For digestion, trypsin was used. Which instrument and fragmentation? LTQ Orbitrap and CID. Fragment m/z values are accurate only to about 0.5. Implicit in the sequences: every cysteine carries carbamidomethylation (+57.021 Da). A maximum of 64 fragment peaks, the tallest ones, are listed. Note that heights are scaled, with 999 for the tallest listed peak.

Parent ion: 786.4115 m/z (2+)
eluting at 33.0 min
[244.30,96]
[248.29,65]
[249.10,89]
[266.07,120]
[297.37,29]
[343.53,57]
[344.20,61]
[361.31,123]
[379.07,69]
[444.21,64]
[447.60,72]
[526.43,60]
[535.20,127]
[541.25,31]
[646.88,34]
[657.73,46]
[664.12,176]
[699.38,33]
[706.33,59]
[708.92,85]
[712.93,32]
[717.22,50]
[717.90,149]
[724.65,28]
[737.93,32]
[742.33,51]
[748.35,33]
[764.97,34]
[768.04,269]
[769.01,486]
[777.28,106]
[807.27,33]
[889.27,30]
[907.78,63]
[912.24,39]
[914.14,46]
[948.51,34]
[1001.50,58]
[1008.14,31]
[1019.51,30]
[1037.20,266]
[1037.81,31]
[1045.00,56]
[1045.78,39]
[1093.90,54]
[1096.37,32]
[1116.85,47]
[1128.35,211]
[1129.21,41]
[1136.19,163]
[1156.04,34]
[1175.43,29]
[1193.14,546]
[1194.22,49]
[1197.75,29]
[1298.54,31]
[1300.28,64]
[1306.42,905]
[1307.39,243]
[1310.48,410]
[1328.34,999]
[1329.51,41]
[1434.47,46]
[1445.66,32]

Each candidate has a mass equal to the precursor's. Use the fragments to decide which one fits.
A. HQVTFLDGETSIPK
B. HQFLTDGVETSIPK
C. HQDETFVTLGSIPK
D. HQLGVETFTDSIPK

D = HQLGVETFTDSIPK. Matched b and y fragment ions: 9 for A, 11 for B, 9 for C and 18 for D.

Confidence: near certain, 99%
Peak labels:
y4 444.21
y7 807.27
y9 1037.20
y10 1136.19
y11 1193.14
y12 1306.42
y13 1434.47
y13++ 717.90
b2 266.07
b3 379.07
b5 535.20
b6 664.12
b8 912.24
b10 1128.35
b12 1328.34
y5-H2O 541.25
y11-H2O 1175.43
y13-H2O++ 708.92
b2-NH3 249.10
b12-H2O 1310.48
precursor-H2O++ 777.28
b10 isotope 1129.21
y11 isotope 1194.22
y12 isotope 1307.39
b12 isotope 1329.51